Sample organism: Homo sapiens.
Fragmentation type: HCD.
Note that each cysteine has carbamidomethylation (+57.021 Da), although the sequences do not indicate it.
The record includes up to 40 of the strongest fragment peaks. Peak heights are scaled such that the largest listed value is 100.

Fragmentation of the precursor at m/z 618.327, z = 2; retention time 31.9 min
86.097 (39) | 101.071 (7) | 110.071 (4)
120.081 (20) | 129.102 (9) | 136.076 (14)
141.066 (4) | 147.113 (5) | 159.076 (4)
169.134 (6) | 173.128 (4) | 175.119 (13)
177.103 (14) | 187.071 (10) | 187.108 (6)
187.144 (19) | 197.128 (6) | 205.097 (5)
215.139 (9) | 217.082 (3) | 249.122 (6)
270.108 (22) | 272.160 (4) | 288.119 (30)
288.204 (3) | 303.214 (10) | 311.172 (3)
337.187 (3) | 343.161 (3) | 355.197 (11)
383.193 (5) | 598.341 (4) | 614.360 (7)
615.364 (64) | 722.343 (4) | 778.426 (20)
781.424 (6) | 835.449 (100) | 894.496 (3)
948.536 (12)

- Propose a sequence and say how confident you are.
  - ADTIGYPVMIR [0.99]

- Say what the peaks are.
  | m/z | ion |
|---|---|
| 86.097 | L/I immonium |
| 136.076 | Y immonium |
| 159.076 | a2 |
| 169.134 | int(PV-CO) |
| 175.119 | y1 |
| 187.071 | b2 |
| 187.144 | int(TI-CO) |
| 197.128 | int(PV) |
| 215.139 | int(TI) |
| 217.082 | int(DT) |
| 270.108 | b3-H2O |
| 272.160 | int(TIG) |
| 288.119 | b3 |
| 288.204 | y2 |
| 383.193 | b4-H2O |
| 598.341 | y5-NH3 |
| 615.364 | y5 |
| 778.426 | y6 |
| 835.449 | y7 |
| 948.536 | y8 |

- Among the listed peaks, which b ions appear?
  b2 and b3.

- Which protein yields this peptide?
  Carbamoyl-phosphate synthase [ammonia], mitochondrial (CPS1, P31327), residues 577 to 587.

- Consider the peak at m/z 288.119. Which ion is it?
  m/z 288.119 = b3; the first 3 residues (ADT), charge 1+.

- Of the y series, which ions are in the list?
  y1, y2, y5, y6, y7 and y8.